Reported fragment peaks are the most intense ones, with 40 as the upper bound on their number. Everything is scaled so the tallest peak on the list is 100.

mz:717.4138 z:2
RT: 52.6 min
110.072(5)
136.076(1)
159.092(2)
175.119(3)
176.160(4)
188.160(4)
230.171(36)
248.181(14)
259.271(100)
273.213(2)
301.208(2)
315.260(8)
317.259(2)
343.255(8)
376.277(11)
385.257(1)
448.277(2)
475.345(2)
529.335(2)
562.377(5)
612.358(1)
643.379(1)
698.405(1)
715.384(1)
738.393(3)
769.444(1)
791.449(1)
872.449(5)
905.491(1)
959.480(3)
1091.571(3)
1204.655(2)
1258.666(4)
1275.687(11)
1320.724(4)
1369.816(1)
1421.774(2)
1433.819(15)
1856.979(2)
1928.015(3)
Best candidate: [+229.1629]-LWNNDSVK[+229.1629]
Reliability: firm
Theoretical neutral mass: 1432.8080 Da
Precursor error: +3.5 ppm
Backbone bonds with an ion: 6 of 7
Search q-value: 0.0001
Source protein: Methylthioribose kinase (mtnK, O31663)
Taxon: Bacillus subtilis
Observed mass: 1432.813 Da
Order taken from the database: N4-D5
Peak annotations: whole tag at 230.171; precursor at 1433.819; y1 at 376.277; b1 at 343.255; a1 at 315.260; b5 at 872.449; y3 at 562.377; y7 at 1091.571; b6 at 959.480; y2 at 475.345; Imm-W at 159.092; b2 at 529.335; y5 at 791.449; y6 at 905.491; b3 at 643.379

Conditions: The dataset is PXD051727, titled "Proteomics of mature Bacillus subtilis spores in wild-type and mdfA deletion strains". The material is from Bacillus subtilis PY79. Conditions of this sample: strain: PY79; material: mature spores; extract: high pH reversed-phase peptide fraction; fraction: 5. The protein sample was treated with trypsin for digestion. Measured on Orbitrap Fusion.